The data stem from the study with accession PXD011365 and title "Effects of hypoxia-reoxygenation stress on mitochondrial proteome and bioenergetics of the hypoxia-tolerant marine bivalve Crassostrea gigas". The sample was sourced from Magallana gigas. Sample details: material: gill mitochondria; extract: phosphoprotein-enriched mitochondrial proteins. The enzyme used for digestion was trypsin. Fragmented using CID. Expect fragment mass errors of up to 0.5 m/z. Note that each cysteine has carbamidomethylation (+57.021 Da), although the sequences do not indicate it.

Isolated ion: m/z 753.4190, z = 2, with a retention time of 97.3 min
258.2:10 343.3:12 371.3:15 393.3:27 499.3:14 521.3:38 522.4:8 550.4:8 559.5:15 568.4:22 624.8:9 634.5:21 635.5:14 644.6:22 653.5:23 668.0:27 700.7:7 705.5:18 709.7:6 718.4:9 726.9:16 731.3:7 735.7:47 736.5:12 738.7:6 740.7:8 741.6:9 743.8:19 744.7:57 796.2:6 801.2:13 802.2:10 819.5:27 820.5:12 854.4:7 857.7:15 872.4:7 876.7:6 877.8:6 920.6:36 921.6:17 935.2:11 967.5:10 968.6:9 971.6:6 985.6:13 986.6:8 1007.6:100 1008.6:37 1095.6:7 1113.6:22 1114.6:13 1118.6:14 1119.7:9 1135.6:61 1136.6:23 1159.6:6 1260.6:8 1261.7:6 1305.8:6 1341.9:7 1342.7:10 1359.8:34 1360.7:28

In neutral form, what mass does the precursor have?
That works out to 1504.823 Da: (m/z − 1.00728) × 2.

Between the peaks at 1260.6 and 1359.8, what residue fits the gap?
The separation is 99.2, consistent with valine (V) at residue mass 99.1.

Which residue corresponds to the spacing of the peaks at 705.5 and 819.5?
Here the gap is 114.0, a match for asparagine (N) with its residue mass of 114.0.

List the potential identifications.
SLGLQSTNALQFVK
Estimated confidence: 0.99

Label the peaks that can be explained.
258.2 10 b3
343.3 12 a4
371.3 15 b4
393.3 27 y3
499.3 14 b5
521.3 38 y4
522.4 8 y4+i
550.4 8 n/a
559.5 15 y10-H2O²⁺
568.4 22 b6-H2O or y10²⁺
624.8 9 y11²⁺
634.5 21 y5
635.5 14 n/a
644.6 22 y12-H2O²⁺
653.5 23 y12²⁺
668.0 27 n/a
700.7 7 n/a
705.5 18 y6
709.7 6 n/a
718.4 9 n/a
726.9 16 n/a
731.3 7 n/a
735.7 47 n/a
736.5 12 n/a
738.7 6 n/a
740.7 8 n/a
741.6 9 n/a
743.8 19 n/a
744.7 57 precursor-H2O²⁺
796.2 6 n/a
801.2 13 n/a
802.2 10 n/a
819.5 27 y7
820.5 12 y7+i
854.4 7 b9-H2O
857.7 15 n/a
872.4 7 b9
876.7 6 n/a
877.8 6 n/a
920.6 36 y8
921.6 17 y8+i
935.2 11 n/a
967.5 10 b10-H2O
968.6 9 n/a
971.6 6 n/a
985.6 13 b10
986.6 8 b10+i
1007.6 100 y9
1008.6 37 y9+i
1095.6 7 b11-H2O
1113.6 22 b11
1114.6 13 b11+i
1118.6 14 y10-NH3
1119.7 9 y10-NH3+i
1135.6 61 y10
1136.6 23 y10+i
1159.6 6 n/a
1260.6 8 b12
1261.7 6 b12+i
1305.8 6 y12
1341.9 7 n/a
1342.7 10 b13-NH3
1359.8 34 b13
1360.7 28 b13+i

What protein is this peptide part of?
Ubiquinone biosynthesis monooxygenase COQ6, mitochondrial (A0A8W8HUR3), residues 449 to 462; it is shared, with other genes numbering 2.

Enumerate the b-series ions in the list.
b3, b4, b5, b9, b10, b11, b12 and b13.

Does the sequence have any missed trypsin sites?
No.

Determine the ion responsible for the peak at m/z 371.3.
The ion b4 gives the peak at m/z 371.3; it corresponds to the first 4 residues (SLGL), charge 1+.